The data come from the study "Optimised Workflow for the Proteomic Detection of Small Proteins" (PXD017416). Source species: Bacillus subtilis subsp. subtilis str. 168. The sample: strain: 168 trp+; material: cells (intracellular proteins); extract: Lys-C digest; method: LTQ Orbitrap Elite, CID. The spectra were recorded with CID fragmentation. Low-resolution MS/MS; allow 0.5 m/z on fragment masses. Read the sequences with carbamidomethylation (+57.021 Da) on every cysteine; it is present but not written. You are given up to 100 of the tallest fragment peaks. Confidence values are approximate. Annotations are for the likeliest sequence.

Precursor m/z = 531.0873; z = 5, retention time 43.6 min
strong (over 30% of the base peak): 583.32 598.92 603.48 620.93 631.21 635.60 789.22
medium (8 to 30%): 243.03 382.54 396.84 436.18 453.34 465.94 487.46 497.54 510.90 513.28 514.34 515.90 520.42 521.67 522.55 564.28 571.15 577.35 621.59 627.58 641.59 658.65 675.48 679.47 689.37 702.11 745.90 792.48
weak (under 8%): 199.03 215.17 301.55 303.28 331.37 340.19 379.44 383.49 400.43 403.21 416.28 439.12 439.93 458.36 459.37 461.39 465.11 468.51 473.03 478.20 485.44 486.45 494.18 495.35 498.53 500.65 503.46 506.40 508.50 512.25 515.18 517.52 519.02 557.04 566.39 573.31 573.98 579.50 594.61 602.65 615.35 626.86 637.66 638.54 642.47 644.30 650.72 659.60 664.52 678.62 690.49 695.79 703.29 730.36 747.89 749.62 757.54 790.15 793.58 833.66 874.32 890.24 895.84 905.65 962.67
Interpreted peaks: 303.28 y2 +RK, 749.62 y6, 702.11 y13^2, 789.22 y15^2 +SS, 583.32 y17^3 +GL, 620.93 y18^3 +I, 243.03 b2 +IE, 566.39 b5 +EGH, 679.47 b6 +L, 792.48 b7 +L, 396.84 b7^2, 905.65 b8 +I, 453.34 b8^2, 962.67 b9 +G, 497.54 y14^3 or y4-H2O, 658.65 y12^2 or y19^3, 793.58 b7 iso1
Proposed sequence: IEEGHLLIGLSSSGLHSN[Deamidated]GFSLVRK - more likely than not